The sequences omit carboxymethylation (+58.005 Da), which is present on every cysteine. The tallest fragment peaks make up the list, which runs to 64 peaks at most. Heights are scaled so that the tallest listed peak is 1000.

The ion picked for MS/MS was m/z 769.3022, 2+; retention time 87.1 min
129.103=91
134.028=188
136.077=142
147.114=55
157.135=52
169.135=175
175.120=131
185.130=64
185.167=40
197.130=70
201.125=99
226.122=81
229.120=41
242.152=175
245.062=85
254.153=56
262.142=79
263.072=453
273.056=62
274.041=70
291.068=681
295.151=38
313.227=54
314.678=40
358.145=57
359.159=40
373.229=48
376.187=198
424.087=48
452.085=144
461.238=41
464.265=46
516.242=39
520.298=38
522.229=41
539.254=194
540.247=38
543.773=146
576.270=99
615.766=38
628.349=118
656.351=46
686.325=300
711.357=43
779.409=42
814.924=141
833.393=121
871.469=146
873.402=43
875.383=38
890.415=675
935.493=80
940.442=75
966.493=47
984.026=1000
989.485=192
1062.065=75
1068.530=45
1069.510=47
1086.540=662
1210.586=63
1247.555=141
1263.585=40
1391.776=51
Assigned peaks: 291.068 is b2, 890.415 is y7, 1086.540 is y9, 263.072 is a2, 686.325 is y5, 376.187 is y3, 539.254 is y4, 989.485 is y8, 134.028 is a1, 169.135 is internal-PV-CO, 543.773 is y9++, 452.085 is b3, 136.077 is imm(Y), 1247.555 is y10, 833.393 is y6, 129.103 is y1-H2O, 262.142 is y2, 197.130 is internal-PV, 273.056 is b2-H2O, 358.145 is internal-CPV, 254.153 is internal-PVG, 147.114 is y1, 424.087 is a3, 1069.510 is y9-NH3, 1068.530 is y9-H2O, 711.357 is internal-PVGFFY, 522.229 is y4-NH3, 359.159 is y3-NH3, 615.766 is y10-NH3++
Interpretation: CECPVGFFYNDK
How sure: firm, 99%
Modifications: only the fixed ones
Chemical formula: C68H92N14O23S2
Calculated monoisotopic mass: 1536.5901 Da
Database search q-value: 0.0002
Order not fixed by the main ion series: C1-E2

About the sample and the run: Origin (species): Sus scrofa. Proteins were digested with trypsin. Tandem mass spectra were obtained on Orbitrap Fusion.